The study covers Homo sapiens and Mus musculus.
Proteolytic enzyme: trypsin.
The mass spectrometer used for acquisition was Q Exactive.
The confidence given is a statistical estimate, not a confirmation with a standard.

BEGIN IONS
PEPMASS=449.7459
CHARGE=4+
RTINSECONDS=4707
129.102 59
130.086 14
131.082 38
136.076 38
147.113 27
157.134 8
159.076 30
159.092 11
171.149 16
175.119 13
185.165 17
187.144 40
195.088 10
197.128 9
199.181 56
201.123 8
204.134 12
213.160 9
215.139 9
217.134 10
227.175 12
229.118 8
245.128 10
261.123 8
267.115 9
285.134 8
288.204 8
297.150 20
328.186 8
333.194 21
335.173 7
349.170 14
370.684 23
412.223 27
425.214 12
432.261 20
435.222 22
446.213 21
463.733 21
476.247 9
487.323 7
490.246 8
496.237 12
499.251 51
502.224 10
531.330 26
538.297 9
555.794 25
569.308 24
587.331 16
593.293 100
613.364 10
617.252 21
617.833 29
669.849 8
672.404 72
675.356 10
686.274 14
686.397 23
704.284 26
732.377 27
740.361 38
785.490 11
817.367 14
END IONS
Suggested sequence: MKVVEVLAGHGHLYSR - confident
Modified residues: none | Bond coverage: 10 of 15 | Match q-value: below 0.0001 | Measured neutral mass: 1794.954 Da | Residues whose order the peaks leave open: M1-V4, E5-V6, Y14-S15
Marked peaks:
m/z 499.251: y9(2+)
m/z 136.076: imm. Y
m/z 732.377: y6
m/z 555.794: y10(2+)
m/z 569.308: b5-18
m/z 686.397: b6
m/z 435.222: y7(2+)
m/z 463.733: y8(2+)
m/z 175.119: y1
m/z 425.214: y3
m/z 675.356: y5
m/z 538.297: y4
m/z 490.246: y9-18(2+)
m/z 328.186: int(VVE)
m/z 669.849: y12(2+)